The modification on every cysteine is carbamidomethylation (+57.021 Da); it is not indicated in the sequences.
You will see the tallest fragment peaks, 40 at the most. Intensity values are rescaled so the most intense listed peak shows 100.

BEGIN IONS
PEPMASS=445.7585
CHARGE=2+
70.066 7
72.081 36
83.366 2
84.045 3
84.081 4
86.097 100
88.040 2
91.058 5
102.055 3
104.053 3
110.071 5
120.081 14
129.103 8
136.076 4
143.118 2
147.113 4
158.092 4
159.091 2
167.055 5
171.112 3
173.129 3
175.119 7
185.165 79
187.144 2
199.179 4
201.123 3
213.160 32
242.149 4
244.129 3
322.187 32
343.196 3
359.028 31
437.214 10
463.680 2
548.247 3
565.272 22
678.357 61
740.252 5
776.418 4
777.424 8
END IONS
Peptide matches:
#1 LVIQDFR, confident
Modified residues: none
Calculated monoisotopic mass: 889.5022 Da
Error: +0.3 ppm
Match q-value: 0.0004
Protein match: Serine/threonine-protein kinase VIK (VIK, Q9XI87)
Location: 200-206
Species: Arabidopsis thaliana
Measured neutral mass: 889.502 Da
Residues whose order the peaks leave open: none
Matched peaks:
imm L/I 86.097
a2 185.165
y5 678.357
imm V 72.081
b2 213.160
y2 322.187
y4 565.272
imm F 120.081
y3 437.214
y6 777.424
y1 175.119
int. IQ 242.149
y1-NH3 158.092
y4-NH3 548.247
imm Q-NH3 84.045
imm D 88.040

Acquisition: The sample was sourced from Arabidopsis thaliana. Protein digestion was performed with trypsin. The measurements were made on Q Exactive HF. Fragment m/z values are singly charged equivalents where a charge could be assigned, and as recorded otherwise.